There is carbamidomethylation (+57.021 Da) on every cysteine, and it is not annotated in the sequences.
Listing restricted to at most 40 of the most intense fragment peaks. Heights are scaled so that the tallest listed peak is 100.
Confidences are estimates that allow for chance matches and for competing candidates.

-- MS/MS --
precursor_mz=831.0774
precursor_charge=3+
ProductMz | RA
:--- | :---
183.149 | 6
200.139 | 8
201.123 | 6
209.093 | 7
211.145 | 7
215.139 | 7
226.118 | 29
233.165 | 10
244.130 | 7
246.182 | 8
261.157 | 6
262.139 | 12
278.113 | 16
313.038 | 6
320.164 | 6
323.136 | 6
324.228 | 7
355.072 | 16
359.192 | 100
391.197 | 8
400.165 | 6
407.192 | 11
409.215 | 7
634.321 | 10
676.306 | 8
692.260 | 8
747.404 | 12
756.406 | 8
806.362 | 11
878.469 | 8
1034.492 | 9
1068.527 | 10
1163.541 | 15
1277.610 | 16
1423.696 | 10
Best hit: DKYNLISAYFIEYDHFIPDK (high)
Molecular formula: C119H167N25O34
Precursor mass error: -0.1 ppm
Bond coverage: 10 of 19
Protein match: Uncharacterized protein (SAMN05444388_10644, A0A1M5PU15)
Protein positions: 60-79
Taxon: Flavobacterium johnsoniae
Neutral mass: 2490.210 Da
Residues whose order the peaks leave open: D1-K2, N4-L5, S7-Y9, F10-I11, Y13-D14, H15-I17, D19-K20
Peak annotations:
* 262.139 = y2
* 359.192 = y3
* 756.406 = y6
* 1034.492 = y8
* 1163.541 = y9
* 1423.696 = y11
* 244.130 = b2
* 407.192 = b3
* 634.321 = b5
* 747.404 = b6
* 1068.527 = b9
* 226.118 = b2-H2O
* 409.215 = b7-NH3²⁺
* 183.149 = IP-CO internal
* 201.123 = IS internal
* 211.145 = IP internal
* 278.113 = YN internal
* 391.197 = YNL internal

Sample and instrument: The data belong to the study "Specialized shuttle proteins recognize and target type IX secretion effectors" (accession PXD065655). The analysed material came from Flavobacterium johnsoniae. Digested with trypsin. The data come from Q Exactive Plus. Charge deconvolution was applied to those fragments whose charge was readable.